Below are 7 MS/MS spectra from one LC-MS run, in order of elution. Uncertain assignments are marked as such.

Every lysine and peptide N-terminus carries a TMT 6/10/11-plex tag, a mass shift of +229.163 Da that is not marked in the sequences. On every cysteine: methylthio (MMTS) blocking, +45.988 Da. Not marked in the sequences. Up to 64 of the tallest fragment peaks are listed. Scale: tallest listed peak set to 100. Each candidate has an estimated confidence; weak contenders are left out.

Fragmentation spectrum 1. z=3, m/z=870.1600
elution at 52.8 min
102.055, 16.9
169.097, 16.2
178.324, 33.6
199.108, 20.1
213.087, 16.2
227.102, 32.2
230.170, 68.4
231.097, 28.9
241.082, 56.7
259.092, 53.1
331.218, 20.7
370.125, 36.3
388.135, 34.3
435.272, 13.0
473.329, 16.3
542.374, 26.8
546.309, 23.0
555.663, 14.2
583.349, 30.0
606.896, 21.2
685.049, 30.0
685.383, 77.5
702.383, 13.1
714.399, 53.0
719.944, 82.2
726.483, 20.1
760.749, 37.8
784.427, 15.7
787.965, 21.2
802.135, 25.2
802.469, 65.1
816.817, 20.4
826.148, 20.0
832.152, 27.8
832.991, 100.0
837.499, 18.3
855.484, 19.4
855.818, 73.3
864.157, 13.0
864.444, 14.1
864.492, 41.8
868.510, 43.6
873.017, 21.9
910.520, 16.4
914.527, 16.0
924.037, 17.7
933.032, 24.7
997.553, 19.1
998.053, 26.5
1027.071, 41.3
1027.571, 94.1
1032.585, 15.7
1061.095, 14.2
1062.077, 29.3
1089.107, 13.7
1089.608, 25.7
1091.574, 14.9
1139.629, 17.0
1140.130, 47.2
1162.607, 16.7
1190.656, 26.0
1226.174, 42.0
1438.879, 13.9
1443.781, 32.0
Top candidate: TTGGPAPVVRPAIAGVATTTSLRAD (probable, 90%)
Explained intensity: 23% | Backbone bonds with an ion: 11 of 24 | Taxon: Mus musculus | Neutral mass: 2607.458 Da | Peptide ends: one end was not made by the enzyme
Labelled peaks:
102.055, 16.9 = ?
169.097, 16.2 = ?
178.324, 33.6 = ?
199.108, 20.1 = ?
213.087, 16.2 = ?
227.102, 32.2 = ?
230.170, 68.4 = cleaved tag
231.097, 28.9 = ?
241.082, 56.7 = ?
259.092, 53.1 = ?
331.218, 20.7 = b1
370.125, 36.3 = ?
388.135, 34.3 = ?
435.272, 13.0 = ?
473.329, 16.3 = ?
542.374, 26.8 = ?
546.309, 23.0 = b4
555.663, 14.2 = ?
583.349, 30.0 = b10^2+
606.896, 21.2 = ?
685.049, 30.0 = ?
685.383, 77.5 = ?
702.383, 13.1 = ?
714.399, 53.0 = b6
719.944, 82.2 = ?
726.483, 20.1 = ?
760.749, 37.8 = ?
784.427, 15.7 = ?
787.965, 21.2 = b15^2+
802.135, 25.2 = ?
802.469, 65.1 = ?
816.817, 20.4 = ?
826.148, 20.0 = ?
832.152, 27.8 = ?
832.991, 100.0 = ?
837.499, 18.3 = b16^2+
855.484, 19.4 = ?
855.818, 73.3 = ?
864.157, 13.0 = parent-H2O^3+
864.444, 14.1 = y8
864.492, 41.8 = parent-NH3^3+
868.510, 43.6 = ?
873.017, 21.9 = b17^2+
910.520, 16.4 = b8
914.527, 16.0 = ?
924.037, 17.7 = ?
933.032, 24.7 = ?
997.553, 19.1 = ?
998.053, 26.5 = ?
1027.071, 41.3 = ?
1027.571, 94.1 = ?
1032.585, 15.7 = ?
1061.095, 14.2 = ?
1062.077, 29.3 = ?
1089.107, 13.7 = y23^2+
1089.608, 25.7 = y23^2+ iso1
1091.574, 14.9 = y11
1139.629, 17.0 = y24^2+
1140.130, 47.2 = ?
1162.607, 16.7 = y12
1190.656, 26.0 = ?
1226.174, 42.0 = ?
1438.879, 13.9 = ?
1443.781, 32.0 = y15

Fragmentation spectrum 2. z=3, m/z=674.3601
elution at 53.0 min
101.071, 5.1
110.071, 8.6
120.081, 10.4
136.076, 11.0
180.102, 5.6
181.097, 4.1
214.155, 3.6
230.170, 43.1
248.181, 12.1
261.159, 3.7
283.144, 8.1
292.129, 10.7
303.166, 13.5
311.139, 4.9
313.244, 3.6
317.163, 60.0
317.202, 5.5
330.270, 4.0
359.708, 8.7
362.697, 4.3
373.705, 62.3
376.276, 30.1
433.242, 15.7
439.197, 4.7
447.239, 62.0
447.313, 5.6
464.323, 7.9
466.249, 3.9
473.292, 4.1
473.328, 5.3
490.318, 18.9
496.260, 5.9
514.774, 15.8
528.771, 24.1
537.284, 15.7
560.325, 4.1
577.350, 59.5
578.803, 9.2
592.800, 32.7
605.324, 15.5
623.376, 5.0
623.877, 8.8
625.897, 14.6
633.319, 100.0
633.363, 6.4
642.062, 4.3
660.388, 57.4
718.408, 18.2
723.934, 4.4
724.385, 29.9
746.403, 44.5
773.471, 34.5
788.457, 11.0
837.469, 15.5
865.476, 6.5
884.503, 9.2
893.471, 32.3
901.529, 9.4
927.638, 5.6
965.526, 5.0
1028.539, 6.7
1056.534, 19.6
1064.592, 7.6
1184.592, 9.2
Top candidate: SYH(+15.99)IFYQIM(+15.99)SNK (uncertain, 45%); alternatively something unlisted (uncertain, 55%)
Neutral mass: 2020.058 Da
Labelled peaks:
101.071, 5.1 = Q immonium
110.071, 8.6 = H immonium
120.081, 10.4 = F immonium
136.076, 11.0 = Y immonium
180.102, 5.6 = ?
181.097, 4.1 = ?
214.155, 3.6 = ?
230.170, 43.1 = cleaved tag
248.181, 12.1 = ?
261.159, 3.7 = int. IF
283.144, 8.1 = int. FY-CO
292.129, 10.7 = int. YQ
303.166, 13.5 = ?
311.139, 4.9 = int. FY
313.244, 3.6 = ?
317.163, 60.0 = b3^2+
317.202, 5.5 = b1
330.270, 4.0 = ?
359.708, 8.7 = ?
362.697, 4.3 = y4^2+
373.705, 62.3 = b4^2+
376.276, 30.1 = y1
433.242, 15.7 = ?
439.197, 4.7 = int. FYQ
447.239, 62.0 = b5^2+
447.313, 5.6 = ?
464.323, 7.9 = ?
466.249, 3.9 = ?
473.292, 4.1 = y2-NH3
473.328, 5.3 = ?
490.318, 18.9 = y2
496.260, 5.9 = ?
514.774, 15.8 = ?
528.771, 24.1 = b6^2+
537.284, 15.7 = ?
560.325, 4.1 = y3-NH3
577.350, 59.5 = y3
578.803, 9.2 = ?
592.800, 32.7 = b7^2+
605.324, 15.5 = a3
623.376, 5.0 = ?
623.877, 8.8 = ?
625.897, 14.6 = ?
633.319, 100.0 = b3
633.363, 6.4 = ?
642.062, 4.3 = ?
660.388, 57.4 = y4-CH4SO
718.408, 18.2 = a4
723.934, 4.4 = ?
724.385, 29.9 = y4
746.403, 44.5 = b4
773.471, 34.5 = y5-CH4SO
788.457, 11.0 = ?
837.469, 15.5 = y5
865.476, 6.5 = a5
884.503, 9.2 = ?
893.471, 32.3 = b5
901.529, 9.4 = y6-CH4SO
927.638, 5.6 = ?
965.526, 5.0 = y6
1028.539, 6.7 = a6
1056.534, 19.6 = b6
1064.592, 7.6 = y7-CH4SO
1184.592, 9.2 = b7

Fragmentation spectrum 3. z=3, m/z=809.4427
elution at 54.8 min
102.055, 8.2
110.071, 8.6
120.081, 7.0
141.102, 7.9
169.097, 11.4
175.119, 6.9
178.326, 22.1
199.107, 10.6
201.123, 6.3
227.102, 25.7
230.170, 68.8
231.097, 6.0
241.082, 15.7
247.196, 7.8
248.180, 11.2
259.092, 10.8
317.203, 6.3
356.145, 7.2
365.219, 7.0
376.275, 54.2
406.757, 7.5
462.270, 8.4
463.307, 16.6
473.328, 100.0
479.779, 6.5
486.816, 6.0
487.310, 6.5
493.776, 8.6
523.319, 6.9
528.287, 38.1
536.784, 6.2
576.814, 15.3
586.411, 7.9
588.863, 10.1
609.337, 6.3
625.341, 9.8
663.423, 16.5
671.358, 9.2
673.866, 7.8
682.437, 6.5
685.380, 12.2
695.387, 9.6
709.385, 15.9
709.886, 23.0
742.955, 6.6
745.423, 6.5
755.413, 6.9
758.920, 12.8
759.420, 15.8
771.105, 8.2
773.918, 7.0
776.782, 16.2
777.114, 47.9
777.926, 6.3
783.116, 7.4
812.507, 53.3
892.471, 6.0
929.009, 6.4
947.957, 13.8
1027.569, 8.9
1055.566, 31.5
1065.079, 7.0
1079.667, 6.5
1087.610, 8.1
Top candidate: ITQREES(+79.97)PPPAVPEIPK (secure, 99%)
Explained intensity: 64% | Backbone bonds with an ion: 7 of 16 | Taxon: Mus musculus | Neutral mass: 2425.306 Da | Peptide ends: one end was not made by the enzyme
Labelled peaks:
102.055, 8.2 = E immonium
110.071, 8.6 = ?
120.081, 7.0 = ?
141.102, 7.9 = int. PA-CO
169.097, 11.4 = int. PA
175.119, 6.9 = ?
178.326, 22.1 = ?
199.107, 10.6 = int. PE-CO
201.123, 6.3 = ?
227.102, 25.7 = int. PE
230.170, 68.8 = cleaved tag
231.097, 6.0 = int. EE-CO
241.082, 15.7 = int. EE-H2O
247.196, 7.8 = ?
248.180, 11.2 = ?
259.092, 10.8 = int. EE
317.203, 6.3 = ?
356.145, 7.2 = ?
365.219, 7.0 = int. PPAV
376.275, 54.2 = y1
406.757, 7.5 = y5^2+
462.270, 8.4 = int. PPPAV
463.307, 16.6 = ?
473.328, 100.0 = y2
479.779, 6.5 = ?
486.816, 6.0 = ?
487.310, 6.5 = ?
493.776, 8.6 = b6^2+
523.319, 6.9 = ?
528.287, 38.1 = b7-H3PO4^2+
536.784, 6.2 = ?
576.814, 15.3 = b8-H3PO4^2+
586.411, 7.9 = y3
588.863, 10.1 = y9^2+
609.337, 6.3 = ?
625.341, 9.8 = b9-H3PO4^2+
663.423, 16.5 = ?
671.358, 9.2 = ?
673.866, 7.8 = b10-H3PO4^2+
682.437, 6.5 = ?
685.380, 12.2 = ?
695.387, 9.6 = ?
709.385, 15.9 = b11-H3PO4^2+
709.886, 23.0 = b11-H3PO4^2+ iso1
742.955, 6.6 = ?
745.423, 6.5 = ?
755.413, 6.9 = ?
758.920, 12.8 = b12-H3PO4^2+
759.420, 15.8 = b12-H3PO4^2+ iso1
771.105, 8.2 = ?
773.918, 7.0 = ?
776.782, 16.2 = parent-H3PO4^3+
777.114, 47.9 = ?
777.926, 6.3 = ?
783.116, 7.4 = ?
812.507, 53.3 = y5
892.471, 6.0 = ?
929.009, 6.4 = ?
947.957, 13.8 = ?
1027.569, 8.9 = ?
1055.566, 31.5 = b7-H3PO4
1065.079, 7.0 = ?
1079.667, 6.5 = y8
1087.610, 8.1 = ?

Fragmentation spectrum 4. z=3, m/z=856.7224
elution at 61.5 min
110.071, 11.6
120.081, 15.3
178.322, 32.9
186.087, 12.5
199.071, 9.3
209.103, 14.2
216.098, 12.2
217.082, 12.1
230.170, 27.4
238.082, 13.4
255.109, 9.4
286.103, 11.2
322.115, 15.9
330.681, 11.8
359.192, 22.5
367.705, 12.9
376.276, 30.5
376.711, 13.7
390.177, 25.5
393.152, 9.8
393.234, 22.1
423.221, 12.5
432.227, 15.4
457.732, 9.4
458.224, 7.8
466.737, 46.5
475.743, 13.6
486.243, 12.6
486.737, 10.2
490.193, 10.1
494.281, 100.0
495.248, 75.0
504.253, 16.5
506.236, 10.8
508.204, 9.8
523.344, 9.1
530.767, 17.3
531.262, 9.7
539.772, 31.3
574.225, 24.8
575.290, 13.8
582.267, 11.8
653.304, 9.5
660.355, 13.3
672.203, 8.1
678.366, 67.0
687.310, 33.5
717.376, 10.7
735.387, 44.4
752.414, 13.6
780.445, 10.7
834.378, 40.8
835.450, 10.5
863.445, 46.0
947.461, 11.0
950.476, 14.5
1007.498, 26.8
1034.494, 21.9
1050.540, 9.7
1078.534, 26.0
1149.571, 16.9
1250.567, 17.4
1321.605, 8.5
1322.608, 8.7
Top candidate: YTPSGQSGAAAS(+79.97)ESLFISN(+0.98)HAY (probable, 90%)
Explained intensity: 57% | Backbone bonds with an ion: 10 of 21 | Taxon: Mus musculus | Neutral mass: 2567.145 Da
Labelled peaks:
110.071, 11.6 = H immonium
120.081, 15.3 = F immonium
178.322, 32.9 = ?
186.087, 12.5 = int. GQ
199.071, 9.3 = int. ES-H2O
209.103, 14.2 = int. HA
216.098, 12.2 = int. QS
217.082, 12.1 = int. ES
230.170, 27.4 = cleaved tag
238.082, 13.4 = ?
255.109, 9.4 = ?
286.103, 11.2 = ?
322.115, 15.9 = ?
330.681, 11.8 = ?
359.192, 22.5 = ?
367.705, 12.9 = ?
376.276, 30.5 = ?
376.711, 13.7 = ?
390.177, 25.5 = y3
393.152, 9.8 = ?
393.234, 22.1 = b1
423.221, 12.5 = ?
432.227, 15.4 = ?
457.732, 9.4 = ?
458.224, 7.8 = ?
466.737, 46.5 = ?
475.743, 13.6 = ?
486.243, 12.6 = ?
486.737, 10.2 = ?
490.193, 10.1 = ?
494.281, 100.0 = b2
495.248, 75.0 = ?
504.253, 16.5 = ?
506.236, 10.8 = ?
508.204, 9.8 = ?
523.344, 9.1 = ?
530.767, 17.3 = ?
531.262, 9.7 = ?
539.772, 31.3 = ?
574.225, 24.8 = y5-H2O
575.290, 13.8 = ?
582.267, 11.8 = y10-H2O^2+
653.304, 9.5 = ?
660.355, 13.3 = b4-H2O
672.203, 8.1 = ?
678.366, 67.0 = b4
687.310, 33.5 = y6-H2O
717.376, 10.7 = b5-H2O
735.387, 44.4 = b5
752.414, 13.6 = ?
780.445, 10.7 = ?
834.378, 40.8 = y7-H2O
835.450, 10.5 = a6
863.445, 46.0 = b6
947.461, 11.0 = y8-H2O
950.476, 14.5 = b7
1007.498, 26.8 = b8
1034.494, 21.9 = y9-H2O
1050.540, 9.7 = a9
1078.534, 26.0 = b9
1149.571, 16.9 = b10
1250.567, 17.4 = y11-H3PO4
1321.605, 8.5 = y12-H3PO4
1322.608, 8.7 = y12-H3PO4 iso1

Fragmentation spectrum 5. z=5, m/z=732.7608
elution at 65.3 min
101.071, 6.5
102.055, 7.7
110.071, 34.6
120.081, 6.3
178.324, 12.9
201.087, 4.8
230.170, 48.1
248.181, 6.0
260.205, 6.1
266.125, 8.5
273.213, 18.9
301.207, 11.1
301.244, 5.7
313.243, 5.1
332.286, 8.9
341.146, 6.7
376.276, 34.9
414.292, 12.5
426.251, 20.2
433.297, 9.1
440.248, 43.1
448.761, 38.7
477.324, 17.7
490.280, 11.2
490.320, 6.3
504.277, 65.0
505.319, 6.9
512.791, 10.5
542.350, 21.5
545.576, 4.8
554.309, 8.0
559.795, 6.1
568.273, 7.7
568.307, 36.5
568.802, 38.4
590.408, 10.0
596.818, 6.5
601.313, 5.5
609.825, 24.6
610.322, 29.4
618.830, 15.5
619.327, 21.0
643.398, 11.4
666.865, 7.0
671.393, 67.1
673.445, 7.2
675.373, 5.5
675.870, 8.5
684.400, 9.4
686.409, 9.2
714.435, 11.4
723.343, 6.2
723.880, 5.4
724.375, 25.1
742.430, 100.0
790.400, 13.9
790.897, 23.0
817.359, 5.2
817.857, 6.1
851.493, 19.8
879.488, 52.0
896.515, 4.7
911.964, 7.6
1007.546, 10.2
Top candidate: ALQEAHQQTLDDLQAEEDKVNS(+79.97)LS(+79.97)K picked at isotope +2 (uncertain, 40%); alternatively ALQEAHQQTLDDLQAEEDKVN(+0.98)S(+79.97)LS(+79.97)K picked at isotope +1 (outside chance, 35%); alternatively ALQEAHQQTLDDLQ(+0.98)AEEDKVNS(+79.97)LS(+79.97)K picked at isotope +1 (outside chance, 20%)
Taxon: Mus musculus | Neutral mass: 3658.768 Da (M+2 peak)
Labelled peaks, taking the likeliest candidate:
101.071, 6.5 = Q immonium
102.055, 7.7 = E immonium
110.071, 34.6 = H immonium
120.081, 6.3 = ?
178.324, 12.9 = ?
201.087, 4.8 = int. EA
230.170, 48.1 = cleaved tag
248.181, 6.0 = ?
260.205, 6.1 = ?
266.125, 8.5 = int. HQ
273.213, 18.9 = a1
301.207, 11.1 = b1
301.244, 5.7 = ?
313.243, 5.1 = ?
332.286, 8.9 = ?
341.146, 6.7 = ?
376.276, 34.9 = y1
414.292, 12.5 = b2
426.251, 20.2 = ?
433.297, 9.1 = ?
440.248, 43.1 = b6^2+
448.761, 38.7 = ?
477.324, 17.7 = ?
490.280, 11.2 = ?
490.320, 6.3 = ?
504.277, 65.0 = b7^2+
505.319, 6.9 = ?
512.791, 10.5 = ?
542.350, 21.5 = b3
545.576, 4.8 = ?
554.309, 8.0 = ?
559.795, 6.1 = b8-NH3^2+
568.273, 7.7 = ?
568.307, 36.5 = b8^2+
568.802, 38.4 = ?
590.408, 10.0 = ?
596.818, 6.5 = ?
601.313, 5.5 = ?
609.825, 24.6 = b9-H2O^2+
610.322, 29.4 = b9-NH3^2+
618.830, 15.5 = b9^2+
619.327, 21.0 = b9^2+ iso1
643.398, 11.4 = a4
666.865, 7.0 = b10-NH3^2+
671.393, 67.1 = b4
673.445, 7.2 = ?
675.373, 5.5 = b10^2+
675.870, 8.5 = b10^2+ iso1
684.400, 9.4 = ?
686.409, 9.2 = int. DKVN
714.435, 11.4 = a5
723.343, 6.2 = ?
723.880, 5.4 = b11-H2O^2+
724.375, 25.1 = b11-NH3^2+
742.430, 100.0 = b5
790.400, 13.9 = b12^2+
790.897, 23.0 = b12^2+ iso1
817.359, 5.2 = ?
817.857, 6.1 = ?
851.493, 19.8 = a6
879.488, 52.0 = b6
896.515, 4.7 = ?
911.964, 7.6 = ?
1007.546, 10.2 = b7

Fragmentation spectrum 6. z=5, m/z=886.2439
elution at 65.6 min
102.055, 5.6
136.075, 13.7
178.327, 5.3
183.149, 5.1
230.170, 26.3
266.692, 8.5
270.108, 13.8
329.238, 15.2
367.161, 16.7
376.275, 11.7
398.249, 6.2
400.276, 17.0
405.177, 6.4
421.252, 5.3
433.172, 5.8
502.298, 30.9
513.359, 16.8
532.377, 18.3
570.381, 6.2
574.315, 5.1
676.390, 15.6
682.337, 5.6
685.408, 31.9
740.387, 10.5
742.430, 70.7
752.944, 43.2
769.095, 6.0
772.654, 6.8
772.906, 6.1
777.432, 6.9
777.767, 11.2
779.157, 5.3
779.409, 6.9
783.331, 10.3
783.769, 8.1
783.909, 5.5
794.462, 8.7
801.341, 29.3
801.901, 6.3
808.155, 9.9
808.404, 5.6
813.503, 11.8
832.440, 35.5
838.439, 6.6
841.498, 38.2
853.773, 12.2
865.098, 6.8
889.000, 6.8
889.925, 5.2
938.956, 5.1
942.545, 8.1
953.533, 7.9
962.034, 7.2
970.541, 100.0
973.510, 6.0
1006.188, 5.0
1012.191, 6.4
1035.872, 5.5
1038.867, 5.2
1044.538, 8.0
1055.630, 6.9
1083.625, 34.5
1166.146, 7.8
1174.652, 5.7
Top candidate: VALGDGVQ(+0.98)LPPGDY(+79.97)ST(+79.97)TPGGTLFSTTPGGTRIIYDRK (outside chance, 35%); alternatively VALGDGVQLPPGDYSTT(+79.97)PGGTLFSTT(+79.97)PGGTRIIYDRK picked at isotope +1 (outside chance, 25%); alternatively VALGDGVQLPPGDY(+79.97)STTPGGTLFSTT(+79.97)PGGTRIIYDRK picked at isotope +1 (outside chance, 10%); alternatively VALGDGVQLPPGDYS(+79.97)TTPGGTLFSTT(+79.97)PGGTRIIYDRK picked at isotope +1 (outside chance, 10%); alternatively something unlisted (outside chance, 20%)
Neutral mass: 4426.183 Da
Labelled peaks, taking the likeliest candidate:
102.055, 5.6 = ?
136.075, 13.7 = Y immonium
178.327, 5.3 = ?
183.149, 5.1 = ?
230.170, 26.3 = cleaved tag
266.692, 8.5 = y2^2+
270.108, 13.8 = int. PGD
329.238, 15.2 = b1
367.161, 16.7 = int. PPGD
376.275, 11.7 = y1
398.249, 6.2 = y7^3+
400.276, 17.0 = b2
405.177, 6.4 = ?
421.252, 5.3 = ?
433.172, 5.8 = ?
502.298, 30.9 = y11^3+
513.359, 16.8 = b3
532.377, 18.3 = y2
570.381, 6.2 = b4
574.315, 5.1 = ?
676.390, 15.6 = ?
682.337, 5.6 = ?
685.408, 31.9 = b5
740.387, 10.5 = ?
742.430, 70.7 = b6
752.944, 43.2 = y11^2+
769.095, 6.0 = ?
772.654, 6.8 = ?
772.906, 6.1 = ?
777.432, 6.9 = ?
777.767, 11.2 = ?
779.157, 5.3 = ?
779.409, 6.9 = ?
783.331, 10.3 = ?
783.769, 8.1 = y34^5+
783.909, 5.5 = ?
794.462, 8.7 = y12-H2O^2+
801.341, 29.3 = ?
801.901, 6.3 = ?
808.155, 9.9 = ?
808.404, 5.6 = ?
813.503, 11.8 = a7
832.440, 35.5 = ?
838.439, 6.6 = ?
841.498, 38.2 = b7
853.773, 12.2 = ?
865.098, 6.8 = ?
889.000, 6.8 = y14-NH3^2+
889.925, 5.2 = ?
938.956, 5.1 = ?
942.545, 8.1 = a8
953.533, 7.9 = ?
962.034, 7.2 = y15-H2O^2+
970.541, 100.0 = b8
973.510, 6.0 = ?
1006.188, 5.0 = ?
1012.191, 6.4 = ?
1035.872, 5.5 = ?
1038.867, 5.2 = ?
1044.538, 8.0 = ?
1055.630, 6.9 = a9
1083.625, 34.5 = b9
1166.146, 7.8 = ?
1174.652, 5.7 = y20-H2O^2+

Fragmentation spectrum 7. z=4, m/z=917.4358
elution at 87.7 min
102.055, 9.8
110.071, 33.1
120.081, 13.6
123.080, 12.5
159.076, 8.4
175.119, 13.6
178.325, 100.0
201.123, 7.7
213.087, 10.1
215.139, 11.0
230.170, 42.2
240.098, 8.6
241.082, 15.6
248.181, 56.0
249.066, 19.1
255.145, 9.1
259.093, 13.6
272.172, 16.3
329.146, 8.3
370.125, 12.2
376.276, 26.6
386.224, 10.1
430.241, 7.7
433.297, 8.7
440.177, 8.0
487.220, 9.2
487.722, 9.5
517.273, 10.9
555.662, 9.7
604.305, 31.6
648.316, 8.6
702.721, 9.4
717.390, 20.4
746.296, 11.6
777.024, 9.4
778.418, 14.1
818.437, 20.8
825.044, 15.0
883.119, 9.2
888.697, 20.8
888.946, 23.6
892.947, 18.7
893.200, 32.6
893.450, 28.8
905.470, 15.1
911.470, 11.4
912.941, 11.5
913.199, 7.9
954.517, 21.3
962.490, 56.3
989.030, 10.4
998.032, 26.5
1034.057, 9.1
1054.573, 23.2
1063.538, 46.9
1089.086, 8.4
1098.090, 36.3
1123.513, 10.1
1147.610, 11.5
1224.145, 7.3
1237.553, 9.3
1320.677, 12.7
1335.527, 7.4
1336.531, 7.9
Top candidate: ARSS(+79.97)FDSSTAENHSLSGSLTGSLTGSTLSSASPR picked at isotope +2 (outside chance, 30%); alternatively ARS(+79.97)SFDSSTAENHSLSGSLTGSLTGSTLSSASPR picked at isotope +2 (outside chance, 30%); alternatively ARSSFDS(+79.97)STAENHSLSGSLTGSLTGSTLSSASPR picked at isotope +2 (outside chance, 5%); alternatively something unlisted (outside chance, 35%)
Neutral mass: 3665.714 Da (M+2 peak)
Labelled peaks, taking the likeliest candidate:
102.055, 9.8 = E immonium
110.071, 33.1 = H immonium
120.081, 13.6 = F immonium
123.080, 12.5 = ?
159.076, 8.4 = ?
175.119, 13.6 = y1
178.325, 100.0 = ?
201.123, 7.7 = ?
213.087, 10.1 = ?
215.139, 11.0 = ?
230.170, 42.2 = cleaved tag
240.098, 8.6 = ?
241.082, 15.6 = ?
248.181, 56.0 = ?
249.066, 19.1 = ?
255.145, 9.1 = y2-NH3
259.093, 13.6 = ?
272.172, 16.3 = y2
329.146, 8.3 = ?
370.125, 12.2 = ?
376.276, 26.6 = ?
386.224, 10.1 = ?
430.241, 7.7 = y4
433.297, 8.7 = ?
440.177, 8.0 = ?
487.220, 9.2 = b6^2+
487.722, 9.5 = b6^2+ iso1
517.273, 10.9 = y5
555.662, 9.7 = ?
604.305, 31.6 = y6
648.316, 8.6 = ?
702.721, 9.4 = ?
717.390, 20.4 = y7
746.296, 11.6 = ?
777.024, 9.4 = ?
778.418, 14.1 = ?
818.437, 20.8 = y8
825.044, 15.0 = ?
883.119, 9.2 = ?
888.697, 20.8 = ?
888.946, 23.6 = ?
892.947, 18.7 = ?
893.200, 32.6 = ?
893.450, 28.8 = ?
905.470, 15.1 = y9
911.470, 11.4 = ?
912.941, 11.5 = ?
913.199, 7.9 = ?
954.517, 21.3 = ?
962.490, 56.3 = y10
989.030, 10.4 = ?
998.032, 26.5 = ?
1034.057, 9.1 = ?
1054.573, 23.2 = ?
1063.538, 46.9 = y11
1089.086, 8.4 = ?
1098.090, 36.3 = ?
1123.513, 10.1 = ?
1147.610, 11.5 = ?
1224.145, 7.3 = ?
1237.553, 9.3 = ?
1320.677, 12.7 = y14
1335.527, 7.4 = ?
1336.531, 7.9 = ?

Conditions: The sample was obtained from Mus musculus. The study asks how the natural compound Corylin delays aging in mice, using proteome, phosphoproteome and lysine acetylome profiling of quadriceps, kidney and liver from male and female mice. Young, aged, and aged Corylin-treated mice are compared, with samples multiplexed by TMT 10-plex labeling alongside a pooled reference channel. These runs are the phosphoproteome part. Sample conditions: strain: C57BL/6J; material: quadriceps muscle; extract: TiO2 phosphopeptide enrichment (acetyl-lysine flow-through); sex: male; mixed groups: young, aged, aged + Corylin, pooled reference. Proteolytic enzyme: trypsin. The measurements were made on Orbitrap Fusion Lumos.